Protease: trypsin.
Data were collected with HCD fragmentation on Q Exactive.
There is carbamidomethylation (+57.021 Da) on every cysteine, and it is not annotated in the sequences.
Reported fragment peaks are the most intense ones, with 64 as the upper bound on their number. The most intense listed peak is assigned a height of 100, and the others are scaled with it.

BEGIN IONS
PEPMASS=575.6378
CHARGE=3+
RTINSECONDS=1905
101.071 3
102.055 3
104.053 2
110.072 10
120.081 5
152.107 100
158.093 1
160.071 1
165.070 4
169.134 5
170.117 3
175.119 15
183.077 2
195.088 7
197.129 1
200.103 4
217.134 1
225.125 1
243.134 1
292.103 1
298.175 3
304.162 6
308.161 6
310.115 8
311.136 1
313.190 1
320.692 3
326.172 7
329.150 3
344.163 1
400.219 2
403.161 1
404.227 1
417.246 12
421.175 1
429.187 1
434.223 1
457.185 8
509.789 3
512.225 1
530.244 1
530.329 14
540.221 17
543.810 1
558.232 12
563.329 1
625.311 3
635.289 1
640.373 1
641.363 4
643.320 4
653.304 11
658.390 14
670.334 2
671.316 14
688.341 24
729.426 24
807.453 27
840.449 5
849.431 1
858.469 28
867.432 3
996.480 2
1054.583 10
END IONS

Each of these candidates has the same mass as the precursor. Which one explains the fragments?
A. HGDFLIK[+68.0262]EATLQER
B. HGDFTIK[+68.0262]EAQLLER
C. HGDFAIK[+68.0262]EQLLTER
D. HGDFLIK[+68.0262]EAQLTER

Pick B, HGDFTIK[+68.0262]EAQLLER. Matching the b and y ions to the spectrum gives 5 for A, 16 for B, 5 for C and 5 for D.

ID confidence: 99%
Peak annotations:
| m/z | ion |
|---|---|
| 175.119 | y1 |
| 304.162 | y2 |
| 417.246 | y3 |
| 530.329 | y4 |
| 658.390 | y5 |
| 729.426 | y6 |
| 858.469 | y7 |
| 1054.583 | y8 |
| 195.088 | b2 |
| 310.115 | b3 |
| 457.185 | b4 |
| 558.232 | b5 |
| 671.316 | b6 |
| 867.432 | b7 |
| 434.223 | b7^2 |
| 996.480 | b8 |
| 158.093 | y1-NH3 |
| 400.219 | y3-NH3 |
| 640.373 | y5-H2O |
| 641.363 | y5-NH3 |
| 320.692 | y5-H2O^2 |
| 292.103 | b3-H2O |
| 540.221 | b5-H2O |
| 653.304 | b6-H2O |
| 849.431 | b7-H2O |
| 429.187 | a4 |
| 643.320 | a6 |
| 200.103 | AQ internal |
| 225.125 | LE-H2O internal |
| 243.134 | LE internal |
| 298.175 | K[+68.0262]E-CO internal |
| 308.161 | K[+68.0262]E-H2O internal |
| 313.190 | AQL internal |
| 326.172 | K[+68.0262]E internal |
| 421.175 | GDFT internal |
| 101.071 | Q immonium |
| 102.055 | E immonium |
| 110.072 | H immonium |
| 120.081 | F immonium |